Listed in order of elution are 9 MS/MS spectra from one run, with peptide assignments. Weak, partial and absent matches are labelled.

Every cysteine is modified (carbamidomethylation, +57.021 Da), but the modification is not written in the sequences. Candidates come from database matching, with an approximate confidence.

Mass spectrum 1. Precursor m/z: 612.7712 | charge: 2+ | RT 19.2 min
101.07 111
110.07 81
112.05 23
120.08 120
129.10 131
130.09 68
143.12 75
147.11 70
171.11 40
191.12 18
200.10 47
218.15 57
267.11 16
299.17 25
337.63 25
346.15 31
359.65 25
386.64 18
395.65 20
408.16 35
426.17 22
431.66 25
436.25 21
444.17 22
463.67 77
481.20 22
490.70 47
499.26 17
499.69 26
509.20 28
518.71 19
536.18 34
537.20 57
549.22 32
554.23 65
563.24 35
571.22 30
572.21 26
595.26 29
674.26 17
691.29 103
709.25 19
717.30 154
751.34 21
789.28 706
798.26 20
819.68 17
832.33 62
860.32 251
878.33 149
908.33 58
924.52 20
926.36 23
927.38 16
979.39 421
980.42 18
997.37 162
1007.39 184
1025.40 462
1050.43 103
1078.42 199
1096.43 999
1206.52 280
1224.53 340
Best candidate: VAQAEHDAFAK plus a calcium ion in place of two protons (+37.947 Da), site not determined - 0.90
Peak labels: 101.07 is Q immonium; 110.07 is H immonium; 120.08 is F immonium; 129.10 is y1-H2O; 130.09 is y1-NH3; 143.12 is a2; 147.11 is y1; 171.11 is b2; 218.15 is y2; 299.17 is b3; 337.63 is b6^2; 386.64 is b7-NH3^2; 436.25 is y4; 518.71 is y9-H2O^2; 537.20 is b5; 554.23 is y10-H2O^2; 563.24 is y10^2; 674.26 is b6; 789.28 is b7; 832.33 is a8; 860.32 is b8; 926.36 is y8; 1007.39 is b9; 1050.43 is a10; 1078.42 is b10; 1224.53 is prec

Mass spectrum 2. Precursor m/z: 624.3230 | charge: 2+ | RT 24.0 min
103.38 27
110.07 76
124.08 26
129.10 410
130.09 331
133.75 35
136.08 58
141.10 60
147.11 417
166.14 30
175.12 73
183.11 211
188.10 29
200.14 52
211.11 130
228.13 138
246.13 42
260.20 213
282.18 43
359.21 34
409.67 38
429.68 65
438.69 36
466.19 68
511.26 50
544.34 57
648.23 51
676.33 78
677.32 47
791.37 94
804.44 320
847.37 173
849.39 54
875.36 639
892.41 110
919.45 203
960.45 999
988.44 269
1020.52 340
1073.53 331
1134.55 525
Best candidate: INTDTHNGIIK and a sodium ion in place of a proton (+21.982 Da), position not fixed by the fragments - 0.90
Peak labels: 110.07 is H immonium; 129.10 is y1-H2O; 130.09 is y1-NH3; 147.11 is y1; 200.14 is a2; 211.11 is b2-NH3; 228.13 is b2; 260.20 is y2; 409.67 is b7^2; 429.68 is b8-NH3^2; 466.19 is b4; 544.34 is y5; 847.37 is a8; 875.36 is b8; 919.45 is y8; 960.45 is a9; 988.44 is b9; 1020.52 is y9; 1134.55 is y10

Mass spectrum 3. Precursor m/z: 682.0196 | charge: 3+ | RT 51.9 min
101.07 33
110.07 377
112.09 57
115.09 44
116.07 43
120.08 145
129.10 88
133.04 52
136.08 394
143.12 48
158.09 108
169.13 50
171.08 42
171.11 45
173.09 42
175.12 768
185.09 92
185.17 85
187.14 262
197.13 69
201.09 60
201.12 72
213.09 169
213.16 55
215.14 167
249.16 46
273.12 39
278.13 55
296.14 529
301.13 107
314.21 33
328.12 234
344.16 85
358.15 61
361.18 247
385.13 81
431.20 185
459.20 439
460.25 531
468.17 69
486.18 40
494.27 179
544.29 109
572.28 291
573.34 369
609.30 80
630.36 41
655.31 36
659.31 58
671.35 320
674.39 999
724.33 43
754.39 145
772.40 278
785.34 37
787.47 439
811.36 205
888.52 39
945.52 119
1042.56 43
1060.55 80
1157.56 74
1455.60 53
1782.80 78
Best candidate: TGHYIVTPDN(+0.98)GTLTLVADR - 0.98
Peak labels: 110.07 is H immonium; 112.09 is R-NH3 immonium; 136.08 is Y immonium; 143.12 is int VA-CO; 158.09 is y1-NH3; 171.11 is int VA; 175.12 is y1; 185.09 is int PD-CO; 185.17 is int IV-CO; 187.14 is int TL-CO; 197.13 is int TL-H2O; 201.12 is int VT; 213.09 is int PD; 213.16 is int IV; 215.14 is int TL; 273.12 is y2-NH3; 278.13 is b3-H2O; 296.14 is b3; 301.13 is int HY; 314.21 is int IVT; 328.12 is int PDN(+0.98); 344.16 is y3-NH3; 358.15 is int GHY; 361.18 is y3; 385.13 is int PDN(+0.98)G; 431.20 is a4; 459.20 is b4; 460.25 is y4; 486.18 is int PDN(+0.98)GT; 544.29 is a5; 572.28 is b5; 671.35 is b6; 674.39 is y6; 754.39 is b7-H2O; 772.40 is b7; 787.47 is y7; 888.52 is y8; 1042.56 is y10-H2O

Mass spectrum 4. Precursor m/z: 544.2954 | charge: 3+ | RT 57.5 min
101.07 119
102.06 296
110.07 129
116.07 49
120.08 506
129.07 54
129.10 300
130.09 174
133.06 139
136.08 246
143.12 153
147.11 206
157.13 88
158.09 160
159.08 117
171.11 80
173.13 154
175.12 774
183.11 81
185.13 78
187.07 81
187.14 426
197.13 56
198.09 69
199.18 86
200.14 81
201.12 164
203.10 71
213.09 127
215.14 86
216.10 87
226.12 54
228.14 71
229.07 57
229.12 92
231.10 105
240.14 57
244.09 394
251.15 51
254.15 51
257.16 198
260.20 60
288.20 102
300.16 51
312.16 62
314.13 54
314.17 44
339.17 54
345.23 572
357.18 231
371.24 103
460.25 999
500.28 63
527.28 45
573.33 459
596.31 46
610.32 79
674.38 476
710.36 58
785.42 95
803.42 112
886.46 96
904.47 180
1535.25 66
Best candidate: LN(+0.98)QIGTVTETIDAVR - 0.95
Peak labels: 101.07 is Q immonium; 102.06 is E immonium; 143.12 is int IG-CO; 158.09 is y1-NH3; 159.08 is int GT; 171.11 is int IG; 175.12 is y1; 187.07 is int DA; 187.14 is int TI-CO; 197.13 is int TI-H2O; 201.12 is a2; 203.10 is int TE-CO; 213.09 is int TE-H2O; 215.14 is int TI; 216.10 is int N(+0.98)Q-CO; 229.12 is b2; 231.10 is int TE; 244.09 is int N(+0.98)Q; 257.16 is y2-NH3; 300.16 is int IDA; 339.17 is b3-H2O; 345.23 is y3; 357.18 is b3; 460.25 is y4; 527.28 is b5; 573.33 is y5; 610.32 is b6-H2O; 674.38 is y6; 785.42 is y7-H2O; 803.42 is y7; 886.46 is y8-H2O; 904.47 is y8

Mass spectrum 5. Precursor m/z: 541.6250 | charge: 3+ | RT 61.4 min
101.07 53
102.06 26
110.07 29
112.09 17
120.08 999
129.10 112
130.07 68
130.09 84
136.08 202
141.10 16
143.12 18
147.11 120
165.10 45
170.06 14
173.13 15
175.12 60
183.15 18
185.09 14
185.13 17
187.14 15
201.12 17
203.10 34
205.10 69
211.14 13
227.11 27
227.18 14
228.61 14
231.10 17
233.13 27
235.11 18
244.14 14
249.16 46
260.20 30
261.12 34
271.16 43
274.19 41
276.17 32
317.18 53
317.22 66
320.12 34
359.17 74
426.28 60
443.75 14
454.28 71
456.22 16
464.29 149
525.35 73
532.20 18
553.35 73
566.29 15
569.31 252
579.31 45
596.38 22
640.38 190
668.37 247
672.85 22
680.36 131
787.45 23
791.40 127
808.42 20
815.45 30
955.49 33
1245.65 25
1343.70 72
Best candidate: N(+0.98)SRPLVFQTDFGLK - 0.98
Peak labels: 101.07 is Q immonium; 112.09 is R-NH3 immonium; 120.08 is F immonium; 129.10 is y1-H2O; 130.09 is y1-NH3; 147.11 is y1; 183.15 is int PL-CO; 205.10 is int FG; 211.14 is int PL; 228.61 is b4^2; 244.14 is int SR; 260.20 is y2; 317.22 is y3; 320.12 is int DFG; 359.17 is b3; 454.28 is int SRPL; 456.22 is b4; 464.29 is y4; 569.31 is b5; 579.31 is y5; 640.38 is a6; 668.37 is b6; 680.36 is y6; 787.45 is a7; 791.40 is y7-NH3; 808.42 is y7; 815.45 is b7; 955.49 is y8

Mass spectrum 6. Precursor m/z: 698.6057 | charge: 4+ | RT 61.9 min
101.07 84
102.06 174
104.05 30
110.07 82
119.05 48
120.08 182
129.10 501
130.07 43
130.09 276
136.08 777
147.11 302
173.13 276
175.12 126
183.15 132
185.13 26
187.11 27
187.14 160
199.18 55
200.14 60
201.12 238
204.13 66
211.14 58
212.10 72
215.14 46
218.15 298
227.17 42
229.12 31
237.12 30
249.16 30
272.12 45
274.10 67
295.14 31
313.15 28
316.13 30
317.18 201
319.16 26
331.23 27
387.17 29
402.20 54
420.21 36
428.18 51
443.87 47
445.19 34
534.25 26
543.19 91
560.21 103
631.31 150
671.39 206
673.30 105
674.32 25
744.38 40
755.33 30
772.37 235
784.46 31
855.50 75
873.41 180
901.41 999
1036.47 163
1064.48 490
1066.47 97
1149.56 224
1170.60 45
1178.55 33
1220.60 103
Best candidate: TVTGDTVLNNQTHFFVSSVIPNTN(+0.98)GK - 0.90
Peak labels: 101.07 is Q immonium; 110.07 is H immonium; 120.08 is F immonium; 129.10 is y1-H2O; 130.09 is y1-NH3; 147.11 is y1; 173.13 is a2; 187.11 is y2-NH3; 201.12 is b2; 204.13 is y2; 274.10 is int TGD; 295.14 is int PNT-H2O; 313.15 is int PNT; 319.16 is y3; 402.20 is y4-H2O; 420.21 is y4; 428.18 is int PNTN(+0.98); 534.25 is y5; 631.31 is y6

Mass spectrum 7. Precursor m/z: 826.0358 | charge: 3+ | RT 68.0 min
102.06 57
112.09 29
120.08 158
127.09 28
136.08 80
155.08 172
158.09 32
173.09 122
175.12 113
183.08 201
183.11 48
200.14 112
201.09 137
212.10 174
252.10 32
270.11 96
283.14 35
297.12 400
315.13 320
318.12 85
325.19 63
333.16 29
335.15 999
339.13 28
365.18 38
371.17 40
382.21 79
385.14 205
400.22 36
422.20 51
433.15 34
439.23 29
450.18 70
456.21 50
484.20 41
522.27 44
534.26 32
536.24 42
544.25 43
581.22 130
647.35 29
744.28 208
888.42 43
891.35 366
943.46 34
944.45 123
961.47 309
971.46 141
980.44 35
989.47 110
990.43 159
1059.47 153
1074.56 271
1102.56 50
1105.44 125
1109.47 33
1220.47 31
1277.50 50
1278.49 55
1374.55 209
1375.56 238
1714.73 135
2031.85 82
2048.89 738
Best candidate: no confident match

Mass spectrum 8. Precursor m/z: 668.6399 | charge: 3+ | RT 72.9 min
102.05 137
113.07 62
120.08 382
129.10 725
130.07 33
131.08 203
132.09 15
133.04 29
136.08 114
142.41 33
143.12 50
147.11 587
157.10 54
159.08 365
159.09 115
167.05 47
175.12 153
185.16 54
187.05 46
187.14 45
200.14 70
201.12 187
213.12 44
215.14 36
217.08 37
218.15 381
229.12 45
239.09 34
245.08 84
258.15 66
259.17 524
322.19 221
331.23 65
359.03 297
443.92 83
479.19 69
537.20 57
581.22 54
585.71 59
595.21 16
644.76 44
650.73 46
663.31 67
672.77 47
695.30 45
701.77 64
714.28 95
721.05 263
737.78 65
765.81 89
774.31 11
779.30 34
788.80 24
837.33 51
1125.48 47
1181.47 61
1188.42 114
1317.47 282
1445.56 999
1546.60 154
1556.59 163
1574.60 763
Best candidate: TGVEDIVTQMSMDEVLAK with a calcium ion in place of two protons (+37.947 Da) (unlocalised) - 0.40; none of these - 0.60
Peak labels: 102.05 is E immonium; 129.10 is y1-H2O; 131.08 is a2; 132.09 is a2+i; 147.11 is y1; 157.10 is int GV; 159.08 is b2; 200.14 is y2-H2O; 201.12 is y2-NH3; 217.08 is int ED-CO; 218.15 is y2; 229.12 is int VE; 245.08 is int ED; 258.15 is b3; 331.23 is y3; 1445.56 is b13; 1546.60 is a14; 1556.59 is b14-H2O; 1574.60 is b14

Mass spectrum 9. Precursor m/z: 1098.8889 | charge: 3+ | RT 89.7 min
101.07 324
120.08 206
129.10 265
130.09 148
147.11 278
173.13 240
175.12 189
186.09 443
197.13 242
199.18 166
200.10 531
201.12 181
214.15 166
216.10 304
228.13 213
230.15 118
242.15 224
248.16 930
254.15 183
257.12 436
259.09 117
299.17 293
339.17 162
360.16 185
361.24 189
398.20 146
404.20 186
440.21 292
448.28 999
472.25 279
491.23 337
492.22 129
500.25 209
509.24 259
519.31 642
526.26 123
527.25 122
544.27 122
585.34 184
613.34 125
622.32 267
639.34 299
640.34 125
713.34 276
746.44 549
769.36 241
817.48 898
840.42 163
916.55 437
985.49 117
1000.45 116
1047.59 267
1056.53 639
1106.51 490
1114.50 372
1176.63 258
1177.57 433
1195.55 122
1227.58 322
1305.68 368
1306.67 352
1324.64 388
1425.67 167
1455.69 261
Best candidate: QLNTSIEAQASSVAQSSSSIEQ(+0.98)MVANIASITK - 0.90
Peak labels: 101.07 is a1; 129.10 is y1-H2O; 130.09 is y1-NH3; 147.11 is y1; 173.13 is int SI-CO; 186.09 is int AN; 200.10 is int AQ; 201.12 is int SI; 214.15 is a2; 216.10 is int NT; 228.13 is int LN; 230.15 is y2-H2O; 242.15 is b2; 248.16 is y2; 259.09 is int EQ(+0.98); 299.17 is int VAQ; 339.17 is b3-NH3; 361.24 is y3; 440.21 is b4-NH3; 448.28 is y4; 519.31 is y5; 526.26 is b5-H2O; 527.25 is b5-NH3; 544.27 is b5; 639.34 is b6-H2O; 640.34 is b6-NH3; 746.44 is y7; 769.36 is b7-NH3; 817.48 is y8; 916.55 is y9; 985.49 is b9; 1047.59 is y10; 1056.53 is b10; 1176.63 is y11; 1305.68 is y12

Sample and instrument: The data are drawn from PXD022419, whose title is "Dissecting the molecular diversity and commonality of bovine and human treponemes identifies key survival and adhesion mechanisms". Sample conditions: material: cell pellet. The proteins had been digested by trypsin. The instrument was Q Exactive.